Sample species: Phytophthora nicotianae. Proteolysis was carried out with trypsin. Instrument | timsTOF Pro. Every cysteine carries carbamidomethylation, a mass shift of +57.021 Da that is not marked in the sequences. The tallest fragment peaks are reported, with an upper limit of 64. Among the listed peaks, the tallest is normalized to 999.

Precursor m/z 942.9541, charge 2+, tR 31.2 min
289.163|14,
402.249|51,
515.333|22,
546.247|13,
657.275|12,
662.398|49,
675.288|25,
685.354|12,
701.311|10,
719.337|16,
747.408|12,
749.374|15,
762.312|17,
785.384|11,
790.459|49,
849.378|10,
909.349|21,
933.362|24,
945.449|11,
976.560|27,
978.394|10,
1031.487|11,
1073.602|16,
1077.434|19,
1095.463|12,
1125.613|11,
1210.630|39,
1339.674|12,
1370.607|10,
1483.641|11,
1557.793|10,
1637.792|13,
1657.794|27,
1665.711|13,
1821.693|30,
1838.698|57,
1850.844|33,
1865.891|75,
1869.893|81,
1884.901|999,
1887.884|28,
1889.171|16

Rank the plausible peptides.
IDSTEESM(ox)SVQFILNR [99%]

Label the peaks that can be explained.
289.163 → y2
402.249 → y3
515.333 → y4
546.247 → b5
657.275 → b6-H2O
662.398 → y5
675.288 → b6
762.312 → b7
785.384 → y13++
790.459 → y6
909.349 → b8
976.560 → y8
1077.434 → b10-H2O
1095.463 → b10
1210.630 → y10
1339.674 → y11
1483.641 → b13
1884.901 → precursor

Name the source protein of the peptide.
Purple acid phosphatase (AM587_10017654, A0A0W8C7E9), residues 583 to 598 (other genes whose proteins hold it: 2).

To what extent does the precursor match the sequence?
Error in ppm: +0.1 (calculated m/z 942.9540).

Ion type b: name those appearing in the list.
b5, b6, b7, b8, b10 and b13.